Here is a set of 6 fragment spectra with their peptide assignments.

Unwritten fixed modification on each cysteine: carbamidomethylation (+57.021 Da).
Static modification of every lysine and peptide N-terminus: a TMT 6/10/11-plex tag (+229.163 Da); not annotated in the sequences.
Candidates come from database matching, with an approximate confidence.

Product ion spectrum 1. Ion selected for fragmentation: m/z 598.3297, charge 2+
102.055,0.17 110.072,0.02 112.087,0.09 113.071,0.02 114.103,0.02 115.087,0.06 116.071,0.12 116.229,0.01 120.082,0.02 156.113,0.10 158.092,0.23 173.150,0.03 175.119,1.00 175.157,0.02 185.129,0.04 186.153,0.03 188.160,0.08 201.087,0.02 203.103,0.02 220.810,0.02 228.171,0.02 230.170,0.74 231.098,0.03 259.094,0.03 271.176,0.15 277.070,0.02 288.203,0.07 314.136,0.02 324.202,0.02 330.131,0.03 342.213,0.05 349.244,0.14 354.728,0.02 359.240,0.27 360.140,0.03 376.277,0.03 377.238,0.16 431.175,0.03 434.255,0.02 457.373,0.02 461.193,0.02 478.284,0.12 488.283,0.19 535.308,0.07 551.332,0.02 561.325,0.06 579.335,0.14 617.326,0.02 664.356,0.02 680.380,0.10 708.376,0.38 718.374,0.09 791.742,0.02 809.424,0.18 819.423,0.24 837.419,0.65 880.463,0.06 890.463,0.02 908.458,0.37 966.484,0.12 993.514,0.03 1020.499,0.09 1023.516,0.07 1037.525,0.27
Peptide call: FTTEEALR
Match probability: 99%
Chemical formula: C50[13C]4H87N12[15N]O17; Calculated mass: 1194.6447 Da; Precursor mass error: +0.1 ppm; Matched intensity: 81%; Protein's organism: Homo sapiens; Residues whose order the peaks leave open: none
Peak annotations: y1 (175.119), tag ion (230.170), b5 (837.419), b4 (708.376), b6 (908.458), y3 (359.240), y7 (819.423), y1-NH3 (158.092), y4 (488.283), a5 (809.424), imm E (102.055), b1 (377.238), y2-NH3 (271.176), a1 (349.244), b3 (579.335), b2 (478.284), a4 (680.380), imm R-NH3 (112.087), y6 (718.374), y2 (288.203), a6 (880.463), b3-H2O (561.325), y3-NH3 (342.213), internal AL (185.129), internal TEEA (431.175), internal EE (259.094), internal TE (231.098), internal EEA (330.131), internal TEE (360.140), y5 (617.326), internal EA (201.087), imm F (120.082), internal TT (203.103)

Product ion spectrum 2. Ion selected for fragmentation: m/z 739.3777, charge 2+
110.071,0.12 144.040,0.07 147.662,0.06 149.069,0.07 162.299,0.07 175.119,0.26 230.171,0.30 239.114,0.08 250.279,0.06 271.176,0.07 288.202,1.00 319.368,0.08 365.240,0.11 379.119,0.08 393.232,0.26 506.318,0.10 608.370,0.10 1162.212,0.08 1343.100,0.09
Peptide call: YITHESDDLR
Match probability: 90%
Chemical formula: C61[13C]4H101N16[15N]O22; Calculated mass: 1476.7412 Da; Precursor mass error: -0.2 ppm; Matched intensity: 75%; Protein's organism: Homo sapiens; Residues whose order the peaks leave open: T3-D8
Peak annotations: y2 (288.202), tag ion (230.171), y1 (175.119), b1 (393.232), imm H (110.071), a1 (365.240), b2 (506.318), internal TH (239.114), y2-NH3 (271.176)

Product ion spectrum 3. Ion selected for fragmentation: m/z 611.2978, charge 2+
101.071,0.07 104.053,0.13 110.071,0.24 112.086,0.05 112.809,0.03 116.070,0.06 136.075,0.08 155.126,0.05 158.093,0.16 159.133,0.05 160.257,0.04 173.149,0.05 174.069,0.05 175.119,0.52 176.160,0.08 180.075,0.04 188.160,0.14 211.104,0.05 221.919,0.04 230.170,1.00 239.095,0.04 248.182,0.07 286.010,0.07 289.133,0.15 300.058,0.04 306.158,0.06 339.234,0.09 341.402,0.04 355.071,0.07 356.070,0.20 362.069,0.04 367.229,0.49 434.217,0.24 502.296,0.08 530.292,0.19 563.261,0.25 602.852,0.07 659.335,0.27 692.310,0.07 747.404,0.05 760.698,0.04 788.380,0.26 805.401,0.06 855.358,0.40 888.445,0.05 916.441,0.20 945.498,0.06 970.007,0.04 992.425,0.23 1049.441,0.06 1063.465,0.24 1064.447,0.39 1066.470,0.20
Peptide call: HYEEQMR
Match probability: 99%
Chemical formula: C49[13C]4H81N14[15N]O16S; Calculated mass: 1220.5811 Da; Precursor mass error: -0.0 ppm; Matched intensity: 65%; Protein's organism: Homo sapiens; Residues whose order the peaks leave open: none
Peak annotations: tag ion (230.170), y1 (175.119), b1 (367.229), y6 (855.358), b3 (659.335), b4 (788.380), y4 (563.261), y3 (434.217), imm H (110.071), b5 (916.441), b2 (530.292), y1-NH3 (158.093), y2-NH3 (289.133), imm M (104.053), a1 (339.234), imm Y (136.075), a2 (502.296), imm Q (101.071), y5 (692.310), y2 (306.158), imm R-NH3 (112.086), a5 (888.445)

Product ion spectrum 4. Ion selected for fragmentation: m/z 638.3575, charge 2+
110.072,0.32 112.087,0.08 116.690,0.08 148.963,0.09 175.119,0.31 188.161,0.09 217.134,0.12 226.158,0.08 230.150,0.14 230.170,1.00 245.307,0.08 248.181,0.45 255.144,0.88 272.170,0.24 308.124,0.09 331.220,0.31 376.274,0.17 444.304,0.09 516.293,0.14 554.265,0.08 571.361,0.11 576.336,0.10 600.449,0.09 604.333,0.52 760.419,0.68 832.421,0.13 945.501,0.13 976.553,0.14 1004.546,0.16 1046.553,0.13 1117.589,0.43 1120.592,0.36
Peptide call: TLCVGPFPR
Match probability: 98%
Chemical formula: C55[13C]4H95N14[15N]O14S; Calculated mass: 1274.7008 Da; Precursor mass error: -0.3 ppm; Matched intensity: 62%; Protein's organism: Homo sapiens; Residues whose order the peaks leave open: V4-G5, P6-F7
Peak annotations: tag ion (230.170), y2-NH3 (255.144), b5 (760.419), b3 (604.333), y1 (175.119), b1 (331.220), y2 (272.170), b7 (1004.546), y4 (516.293), a7 (976.553), y7 (832.421), y8 (945.501), a3 (576.336), b2 (444.304), imm R-NH3 (112.087)

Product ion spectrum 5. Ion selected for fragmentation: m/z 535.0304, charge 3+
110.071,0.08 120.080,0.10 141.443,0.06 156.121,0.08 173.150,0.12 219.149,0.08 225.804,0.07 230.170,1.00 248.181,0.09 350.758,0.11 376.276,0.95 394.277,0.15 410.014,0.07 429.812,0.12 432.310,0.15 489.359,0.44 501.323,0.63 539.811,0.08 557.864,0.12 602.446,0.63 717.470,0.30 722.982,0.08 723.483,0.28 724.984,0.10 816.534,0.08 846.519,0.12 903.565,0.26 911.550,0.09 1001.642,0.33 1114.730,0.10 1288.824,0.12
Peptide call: KLSVDLIK
Match probability: 99%
Chemical formula: C66[13C]12H138N13[15N]3O18; Calculated mass: 1602.0689 Da; Precursor mass error: +0.3 ppm; Matched intensity: 73%; Residues whose order the peaks leave open: K1-L2
Peak annotations: tag ion (230.170), y1 (376.276), b5²⁺ (501.323), y3 (602.446), y2 (489.359), b5 (1001.642), y4 (717.470), y6 (903.565), b3²⁺ (394.277), b6²⁺ (557.864), b2²⁺ (350.758), b6 (1114.730), y5 (816.534)

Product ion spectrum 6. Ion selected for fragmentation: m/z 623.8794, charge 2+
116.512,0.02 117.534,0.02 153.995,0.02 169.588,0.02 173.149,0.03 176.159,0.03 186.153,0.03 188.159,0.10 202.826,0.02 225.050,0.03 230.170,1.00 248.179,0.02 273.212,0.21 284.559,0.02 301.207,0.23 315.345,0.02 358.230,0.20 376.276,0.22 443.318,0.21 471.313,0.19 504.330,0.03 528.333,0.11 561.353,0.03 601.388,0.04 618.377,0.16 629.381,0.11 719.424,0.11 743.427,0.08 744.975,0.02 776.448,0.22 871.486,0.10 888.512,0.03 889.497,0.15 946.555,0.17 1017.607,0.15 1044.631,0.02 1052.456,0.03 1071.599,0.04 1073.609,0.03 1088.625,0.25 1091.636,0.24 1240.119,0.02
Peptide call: AGLGTGGQK
Match probability: 99%
Chemical formula: C48[13C]8H97N13[15N]2O16; Calculated mass: 1245.7447 Da; Precursor mass error: -0.3 ppm; Matched intensity: 71%; Protein's organism: Homo sapiens; Residues whose order the peaks leave open: none
Peak annotations: tag ion (230.170), b1 (301.207), y1 (376.276), y6 (776.448), a3 (443.318), a1 (273.212), b2 (358.230), b3 (471.313), y8 (946.555), y4 (618.377), b4 (528.333), y5 (719.424), b5 (629.381), b8 (871.486), b7 (743.427), a5 (601.388), y3 (561.353), y2 (504.330)

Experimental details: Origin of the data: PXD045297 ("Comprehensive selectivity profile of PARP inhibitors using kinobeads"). Biological source: Homo sapiens. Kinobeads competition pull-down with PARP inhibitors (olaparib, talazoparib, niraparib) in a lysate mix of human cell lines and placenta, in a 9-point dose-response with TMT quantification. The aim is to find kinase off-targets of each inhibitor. The digestion used trypsin.